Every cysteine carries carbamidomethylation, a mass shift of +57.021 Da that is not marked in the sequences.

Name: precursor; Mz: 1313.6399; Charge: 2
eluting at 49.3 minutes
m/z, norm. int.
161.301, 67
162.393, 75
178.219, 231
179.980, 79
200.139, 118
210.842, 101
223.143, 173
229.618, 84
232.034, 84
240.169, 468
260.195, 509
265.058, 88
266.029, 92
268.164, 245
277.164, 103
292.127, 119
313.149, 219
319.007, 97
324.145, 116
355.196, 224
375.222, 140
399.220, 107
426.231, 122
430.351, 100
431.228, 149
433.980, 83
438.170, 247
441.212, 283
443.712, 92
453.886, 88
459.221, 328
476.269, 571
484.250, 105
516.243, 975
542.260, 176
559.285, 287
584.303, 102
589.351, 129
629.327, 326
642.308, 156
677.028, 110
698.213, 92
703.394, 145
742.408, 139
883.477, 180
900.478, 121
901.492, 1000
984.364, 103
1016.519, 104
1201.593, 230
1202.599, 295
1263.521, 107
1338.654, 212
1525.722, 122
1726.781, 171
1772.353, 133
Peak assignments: 260.195 y2 +LK, 375.222 y3 +D, 476.269 y4 +T, 589.351 y5 +I, 703.394 y6 +N, 901.492 y8 +PT, 1016.519 y9 +D, 1201.593 y11 +GQ, 1338.654 y12 +H, 268.164 b2 +(+26.02)-QL, 355.196 b3 +S, 559.285 b5 +FG, 900.478 b8 +LLD, 883.477 y8-18, 484.250 b4-18, 542.260 b5-17, 240.169 a2, 292.127 int SFG, 313.149 int PTN, 324.145 int WH, 399.220 int GLLD, 426.231 int PTNI, 438.170 int HGQD, 642.308 int PTNITD, 1202.599 y11 iso1
ID: (+26.02)-QLSFGLLDMAWHGQDPTNITDLK
Chance of being right: 0.90
Mods: an acetaldehyde adduct on the N-terminus; Theoretical neutral mass: 2625.2897 Da; Intensity explained: 56%; Protein: Peptidase family M3 Oligopeptidase A (Fjoh_0429, A5FMU9); Location: 548-570; Organism: Flavobacterium johnsoniae; Neutral mass: 2625.265 Da; Stretches of unproven order: Q1-L2, F4-G5, L6-D8, M9-W11, G13-Q14, P16-T17, L22-K23

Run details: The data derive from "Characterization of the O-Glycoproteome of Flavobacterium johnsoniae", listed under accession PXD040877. Species of origin: Flavobacterium johnsoniae UW101. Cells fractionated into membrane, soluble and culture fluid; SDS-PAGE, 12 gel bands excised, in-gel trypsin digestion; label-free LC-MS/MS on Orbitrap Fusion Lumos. The sample: strain: UW101; material: soluble fraction; extract: SDS-PAGE gel bands, trypsin digest. Digestion of the proteins employed trypsin. Acquired on Orbitrap Fusion Lumos.